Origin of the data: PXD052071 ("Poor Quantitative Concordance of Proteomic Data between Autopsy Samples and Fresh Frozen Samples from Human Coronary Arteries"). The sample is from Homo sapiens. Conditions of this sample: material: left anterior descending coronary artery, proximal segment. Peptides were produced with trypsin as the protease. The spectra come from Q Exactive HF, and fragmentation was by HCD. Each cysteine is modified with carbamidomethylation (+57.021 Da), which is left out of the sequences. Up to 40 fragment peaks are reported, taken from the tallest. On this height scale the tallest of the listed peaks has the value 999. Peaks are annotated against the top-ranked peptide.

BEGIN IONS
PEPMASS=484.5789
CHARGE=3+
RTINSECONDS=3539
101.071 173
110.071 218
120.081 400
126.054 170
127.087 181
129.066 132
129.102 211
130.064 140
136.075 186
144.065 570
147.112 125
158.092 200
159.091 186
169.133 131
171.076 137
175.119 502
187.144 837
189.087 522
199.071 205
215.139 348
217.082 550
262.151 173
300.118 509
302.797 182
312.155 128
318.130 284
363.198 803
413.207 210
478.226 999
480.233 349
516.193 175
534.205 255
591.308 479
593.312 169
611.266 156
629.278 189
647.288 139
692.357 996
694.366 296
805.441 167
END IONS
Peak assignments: 175.119 (y1); 262.151 (y2); 363.198 (y3); 478.226 (y4); 591.308 (y5); 692.357 (y6); 805.441 (y7); 217.082 (b2); 318.130 (b3); 534.205 (b5); 647.288 (b6); 158.092 (y1-17); 199.071 (b2-18); 300.118 (b3-18); 516.193 (b5-18); 629.278 (b6-18); 189.087 (a2); 187.144 (int(TL-28)); 215.139 (int(TL))
Proposed peptides:
* N(deam)TTDTLITLDTSR (prob. 98%)
PTMs: deamidation on N1
Calculated monoisotopic mass: 1450.7151 Da
Error: -0.2 ppm
Bonds covered: 10 of 12
Protein's organism: Homo sapiens
Residues the ladder does not order: N1-T2, D4-T5